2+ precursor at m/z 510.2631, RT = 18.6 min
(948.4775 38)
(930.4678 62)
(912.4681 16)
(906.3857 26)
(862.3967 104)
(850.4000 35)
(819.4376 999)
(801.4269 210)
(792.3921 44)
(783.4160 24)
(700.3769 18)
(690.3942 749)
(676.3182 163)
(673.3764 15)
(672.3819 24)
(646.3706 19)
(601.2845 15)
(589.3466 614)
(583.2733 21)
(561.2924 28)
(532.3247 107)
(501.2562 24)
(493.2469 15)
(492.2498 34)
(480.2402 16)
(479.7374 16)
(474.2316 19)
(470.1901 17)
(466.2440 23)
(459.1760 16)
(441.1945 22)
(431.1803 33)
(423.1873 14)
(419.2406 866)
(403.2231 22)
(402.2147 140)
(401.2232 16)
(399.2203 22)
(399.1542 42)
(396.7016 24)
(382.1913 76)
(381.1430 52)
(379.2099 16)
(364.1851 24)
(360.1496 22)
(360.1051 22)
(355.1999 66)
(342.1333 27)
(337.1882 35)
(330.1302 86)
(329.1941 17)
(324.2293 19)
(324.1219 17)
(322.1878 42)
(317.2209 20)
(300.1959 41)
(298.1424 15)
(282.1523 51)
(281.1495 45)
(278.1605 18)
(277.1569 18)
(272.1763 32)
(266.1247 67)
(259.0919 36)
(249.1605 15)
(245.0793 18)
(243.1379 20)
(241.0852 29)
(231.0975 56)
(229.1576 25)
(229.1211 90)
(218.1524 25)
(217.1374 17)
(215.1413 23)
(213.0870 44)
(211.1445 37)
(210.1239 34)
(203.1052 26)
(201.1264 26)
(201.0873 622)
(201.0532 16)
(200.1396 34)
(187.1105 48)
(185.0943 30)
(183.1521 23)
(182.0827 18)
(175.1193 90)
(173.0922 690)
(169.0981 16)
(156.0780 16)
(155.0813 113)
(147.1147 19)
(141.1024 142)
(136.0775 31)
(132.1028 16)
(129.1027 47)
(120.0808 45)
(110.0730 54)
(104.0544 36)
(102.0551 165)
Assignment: AEETGLPFR (confident, 99%)
Modified residues: none; Precursor mass error: +3.2 ppm; Explained intensity: 70%; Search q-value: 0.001; Observed mass: 1018.512 Da; Order not shown by the fragments: none
Annotation: 102.0551 [immonium E] | 120.0808 [immonium F] | 173.0922 [a2] | 175.1193 [y1] | 201.0873 [b2] | 211.1445 [LP internal] | 213.0870 [ET-H2O internal] | 231.0975 [ET internal] | 259.0919 [EE internal] | 322.1878 [y2] | 330.1302 [b3] | 337.1882 [y6-NH3(2+)] | 402.2147 [y3-NH3] | 419.2406 [y3] | 431.1803 [b4] | 470.1901 [b5-H2O] | 501.2562 [precursor-H2O(2+)] | 532.3247 [y4] | 583.2733 [b6-H2O] | 589.3466 [y5] | 601.2845 [b6] | 672.3819 [y6-H2O] | 690.3942 [y6] | 801.4269 [y7-H2O] | 819.4376 [y7] | 930.4678 [y8-H2O] | 948.4775 [y8]

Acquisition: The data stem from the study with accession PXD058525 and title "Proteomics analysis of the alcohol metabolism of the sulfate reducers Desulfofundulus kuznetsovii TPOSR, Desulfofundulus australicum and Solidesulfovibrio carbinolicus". The sample: organism: Desulfofundulus kuznetsovii; strain: TPOSR; material: cells; genotype: wild type; treatment: electron donor: lactate (control); dose: 20 mM; time: mid-exponential phase; setting: 55 °C. Digestion: trypsin. The fragmentation method was HCD, and the measurements were made on Orbitrap Exploris 480.